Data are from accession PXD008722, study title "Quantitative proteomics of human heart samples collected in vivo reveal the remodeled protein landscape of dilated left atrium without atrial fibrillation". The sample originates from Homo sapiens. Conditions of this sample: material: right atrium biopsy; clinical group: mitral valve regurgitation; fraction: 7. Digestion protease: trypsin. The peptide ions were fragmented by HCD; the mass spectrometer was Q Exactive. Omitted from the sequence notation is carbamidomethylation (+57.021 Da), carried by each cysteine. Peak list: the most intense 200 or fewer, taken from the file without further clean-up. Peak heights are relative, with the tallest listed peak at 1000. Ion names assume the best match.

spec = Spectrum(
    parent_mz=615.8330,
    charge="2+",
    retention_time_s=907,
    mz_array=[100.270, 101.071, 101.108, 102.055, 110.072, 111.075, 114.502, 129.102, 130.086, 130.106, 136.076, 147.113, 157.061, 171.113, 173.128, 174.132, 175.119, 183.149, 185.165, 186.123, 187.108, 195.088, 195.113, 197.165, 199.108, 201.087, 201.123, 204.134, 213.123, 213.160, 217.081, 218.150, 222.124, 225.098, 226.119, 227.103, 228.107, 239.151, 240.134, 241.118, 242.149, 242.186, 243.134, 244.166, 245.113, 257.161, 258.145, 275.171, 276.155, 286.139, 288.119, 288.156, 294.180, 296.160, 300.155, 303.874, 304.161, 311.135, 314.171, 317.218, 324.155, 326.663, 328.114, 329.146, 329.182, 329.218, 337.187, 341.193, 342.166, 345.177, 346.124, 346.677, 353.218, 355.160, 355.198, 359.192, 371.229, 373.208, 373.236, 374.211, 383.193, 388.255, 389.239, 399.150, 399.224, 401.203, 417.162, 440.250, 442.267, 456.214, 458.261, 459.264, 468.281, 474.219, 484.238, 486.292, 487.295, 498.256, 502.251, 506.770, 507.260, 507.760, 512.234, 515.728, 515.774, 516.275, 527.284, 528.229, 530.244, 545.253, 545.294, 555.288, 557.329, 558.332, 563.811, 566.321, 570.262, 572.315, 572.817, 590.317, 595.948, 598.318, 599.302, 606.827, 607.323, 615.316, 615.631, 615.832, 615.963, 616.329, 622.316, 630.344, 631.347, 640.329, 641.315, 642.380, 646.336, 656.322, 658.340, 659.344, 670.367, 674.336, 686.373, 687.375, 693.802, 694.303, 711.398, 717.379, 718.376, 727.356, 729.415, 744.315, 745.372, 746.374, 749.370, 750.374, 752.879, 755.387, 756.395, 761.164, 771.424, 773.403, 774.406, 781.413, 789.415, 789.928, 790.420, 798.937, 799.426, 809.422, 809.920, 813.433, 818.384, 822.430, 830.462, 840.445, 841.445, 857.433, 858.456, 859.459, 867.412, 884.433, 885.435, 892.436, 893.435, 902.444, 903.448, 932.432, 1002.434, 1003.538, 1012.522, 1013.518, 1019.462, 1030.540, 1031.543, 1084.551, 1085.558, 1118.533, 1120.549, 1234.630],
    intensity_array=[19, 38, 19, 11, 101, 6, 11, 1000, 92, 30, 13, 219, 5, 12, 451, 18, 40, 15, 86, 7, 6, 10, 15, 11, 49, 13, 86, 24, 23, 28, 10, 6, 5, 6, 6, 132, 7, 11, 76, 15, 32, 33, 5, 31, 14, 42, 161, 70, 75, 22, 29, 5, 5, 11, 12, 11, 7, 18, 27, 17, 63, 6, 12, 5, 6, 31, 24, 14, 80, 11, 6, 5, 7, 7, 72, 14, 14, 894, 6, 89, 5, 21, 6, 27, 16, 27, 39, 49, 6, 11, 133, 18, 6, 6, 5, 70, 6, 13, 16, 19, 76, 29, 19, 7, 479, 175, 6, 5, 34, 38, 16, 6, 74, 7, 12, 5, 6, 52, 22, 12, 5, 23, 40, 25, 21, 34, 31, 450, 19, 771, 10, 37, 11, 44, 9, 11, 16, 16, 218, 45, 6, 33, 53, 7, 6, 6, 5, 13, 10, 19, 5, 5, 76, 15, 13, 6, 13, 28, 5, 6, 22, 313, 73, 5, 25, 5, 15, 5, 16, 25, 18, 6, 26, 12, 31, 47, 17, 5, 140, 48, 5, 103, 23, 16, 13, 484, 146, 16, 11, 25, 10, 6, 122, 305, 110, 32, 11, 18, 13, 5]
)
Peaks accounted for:
y(1) +K 147.11
y(2) +E 276.16
y(3) +P 373.21
y(4) +L 486.29
y(5) +A 557.33
y(6) +E 686.37
y(7) +S 773.40
y(8) +E 902.44
y(9) +K 1030.54
y(9) 2+ 515.77
y(10) 2+ +L 572.32
b(2) +SL 201.12
b(3) +K 329.22
b(4) +E 458.26
b(5) +S 545.29
b(6) +E 674.34
b(7) +A 745.37
b(8) +L 858.46
b(10) +PE 1084.55
y(1)-H2O 129.10
y(1)-NH3 130.09
y(2)-H2O 258.15
y(3)-H2O 355.20
y(4)-H2O 468.28
y(7)-H2O 755.39
y(8)-H2O 884.43
y(9)-H2O 1012.52
y(9)-H2O 2+ 506.77
y(9)-NH3 2+ 507.26
b(4)-H2O 440.25
b(5)-H2O 527.28
b(6)-H2O 656.32
b(7)-H2O 727.36
b(8)-H2O 840.45
a(2) 173.13
a(6) 646.34
a(7) 717.38
a(8) 830.46
p-H2O 2+ 606.83
p 2+ 615.83
internal-PE-CO 199.11
internal-EA 201.09
internal-ES 217.08
internal-PE 227.10
internal-LK 242.19
internal-SEA 288.12
internal-EAL-H2O 296.16
internal-EAL 314.17
internal-ESE-H2O 328.11
internal-KES 345.18
internal-ESE 346.12
internal-LKE-H2O 353.22
internal-LKE 371.23
internal-SEAL 401.20
internal-ESEA 417.16
internal-KESE 474.22
imm. K 101.11
imm. E 102.06
y(1)-H2O iso1 130.11
a(2) iso1 174.13
internal-PE iso1 228.11
y(3) iso1 374.21
b(4) iso1 459.26
y(4) iso1 487.30
y(9)-NH3 2+ iso1 507.76
y(9) 2+ iso1 516.28
y(5) iso1 558.33
y(10) 2+ iso1 572.82
p-H2O 2+ iso1 607.32
y(6) iso1 687.38
b(7) iso1 746.37
y(7)-H2O iso1 756.40
y(7) iso1 774.41
b(8)-H2O iso1 841.45
b(8) iso1 859.46
y(8)-H2O iso1 885.44
y(8) iso1 903.45
y(9)-H2O iso1 1013.52
y(9) iso1 1031.54
b(10) iso1 1085.56
Peptide call: SLKESEALPEK
Match confidence: secure, 99%
PTMs: none
Calculated monoisotopic mass: 1229.6503 Da
Explained intensity: 70%
Protein's organism: Homo sapiens
Neutral mass: 1229.651 Da
Order not shown by the fragments: none